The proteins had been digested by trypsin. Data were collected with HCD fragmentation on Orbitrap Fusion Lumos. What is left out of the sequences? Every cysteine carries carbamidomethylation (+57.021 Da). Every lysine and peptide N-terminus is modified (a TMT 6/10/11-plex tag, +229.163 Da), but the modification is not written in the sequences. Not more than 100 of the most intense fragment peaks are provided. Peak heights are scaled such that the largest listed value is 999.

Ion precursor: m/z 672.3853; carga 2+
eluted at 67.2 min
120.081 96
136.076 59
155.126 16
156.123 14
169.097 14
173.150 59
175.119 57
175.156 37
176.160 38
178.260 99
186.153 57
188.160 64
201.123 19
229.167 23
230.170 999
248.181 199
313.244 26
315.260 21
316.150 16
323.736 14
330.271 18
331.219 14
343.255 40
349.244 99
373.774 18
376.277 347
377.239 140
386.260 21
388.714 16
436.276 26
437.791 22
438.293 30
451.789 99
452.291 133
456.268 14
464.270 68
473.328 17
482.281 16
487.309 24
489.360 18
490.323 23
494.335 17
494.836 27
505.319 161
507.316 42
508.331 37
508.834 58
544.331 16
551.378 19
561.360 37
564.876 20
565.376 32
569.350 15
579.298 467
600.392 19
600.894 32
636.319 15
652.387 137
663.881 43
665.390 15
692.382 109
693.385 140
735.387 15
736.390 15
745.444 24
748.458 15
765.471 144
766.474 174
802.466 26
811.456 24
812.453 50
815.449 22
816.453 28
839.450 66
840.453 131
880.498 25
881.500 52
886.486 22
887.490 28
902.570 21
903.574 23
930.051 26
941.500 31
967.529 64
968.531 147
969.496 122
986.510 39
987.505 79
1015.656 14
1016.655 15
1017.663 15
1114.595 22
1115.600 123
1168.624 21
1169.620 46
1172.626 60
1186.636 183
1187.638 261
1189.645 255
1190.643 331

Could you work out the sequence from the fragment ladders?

Given a precursor m/z of 672.3853 and a charge of 2+, the neutral mass equals 1342.756 Da.

From the C-terminus, the y series, with water plus one proton (19.018) as its origin:
y1 376.277: +357.259 = K(+229.16)
y2 505.319: +129.042 = E
y3 652.387: +147.068 = F
y4 765.471: +113.084 = L/I
y5 880.498: +115.027 = D
y6 967.529: +87.031 = S
From the final y ion to the full peptide (MH+): 376.23 = F with the terminal +229.16

b ladder, read from the N-terminal end, beginning with a proton (1.007):
b1 377.239: +376.232 = F with the terminal +229.16
b2 464.270: +87.031 = S
b3 579.298: +115.028 = D
b4 692.382: +113.084 = L/I
b5 839.450: +147.068 = F
Last b ion to MH+ minus water: 486.30 = a gap that could be E + K(+229.16)

The sequence assigned to this spectrum is FSDLFEK, and its computed mass is 1342.754 Da. The steps do not tell L from I, so the letters chosen there are not shown by the ladders.

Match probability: 0.99
Fragment matches: 120.08 imm. F; 230.17 intact tag; 316.15 internal-SDL; 349.24 a_1; 376.28 y_1; 377.24 b_1; 436.28 a_2; 464.27 b_2; 487.31 y_2-H2O; 505.32 y_2; 579.30 b_3; 652.39 y_3; 692.38 b_4; 765.47 y_4; 811.46 a_5; 839.45 b_5; 880.50 y_5; 967.53 y_6